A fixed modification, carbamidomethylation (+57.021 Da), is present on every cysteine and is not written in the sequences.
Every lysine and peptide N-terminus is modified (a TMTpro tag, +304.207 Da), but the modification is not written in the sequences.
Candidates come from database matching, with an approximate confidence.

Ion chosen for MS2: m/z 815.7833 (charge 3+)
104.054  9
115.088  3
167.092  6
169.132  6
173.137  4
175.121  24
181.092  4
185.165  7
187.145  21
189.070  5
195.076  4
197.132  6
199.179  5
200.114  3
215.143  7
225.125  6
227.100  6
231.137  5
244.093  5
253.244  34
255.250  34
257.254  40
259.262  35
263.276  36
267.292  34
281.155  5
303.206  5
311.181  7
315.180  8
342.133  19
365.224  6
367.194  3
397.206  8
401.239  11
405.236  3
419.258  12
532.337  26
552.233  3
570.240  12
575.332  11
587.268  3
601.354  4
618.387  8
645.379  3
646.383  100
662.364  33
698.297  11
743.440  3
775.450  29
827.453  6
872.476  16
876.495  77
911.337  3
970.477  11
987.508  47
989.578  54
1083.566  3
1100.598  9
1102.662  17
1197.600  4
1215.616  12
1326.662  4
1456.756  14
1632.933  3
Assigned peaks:
175.121  y1
575.332  y5
662.364  y6
775.450  y7
876.495  y8
989.578  y9
1102.662  y10
419.258  b1
532.337  b2
646.383  b3
743.440  b4
872.476  b5
987.508  b6
1100.598  b7
1215.616  b8
1456.756  b10
970.477  b6-NH3
1083.566  b7-NH3
1197.600  b8-H2O
618.387  a3
189.070  int(GM)
227.100  int(PE)
244.093  int(DQ)
570.240  int(PEDID)
698.297  int(PEDIDQ)
104.054  imm(M)
Possible peptides:
1. NLNPEDIDQLITISGMVIR (firm)
Modified residues: only the fixed ones | Error: +0.5 ppm | Backbone bonds with an ion: 15 of 18 | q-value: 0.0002 | Observed mass: 2444.328 Da

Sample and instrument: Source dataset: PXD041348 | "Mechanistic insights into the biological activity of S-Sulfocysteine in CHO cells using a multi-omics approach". The sample derives from Cricetulus griseus. Conditions of this sample: run type: fraction series; strain: CHO-K1 GS; material: cells; extract: tryptic peptides, high pH reversed-phase fraction; fraction: fraction 3. Proteins were cut into peptides with trypsin. Instrument of acquisition: timsTOF Pro.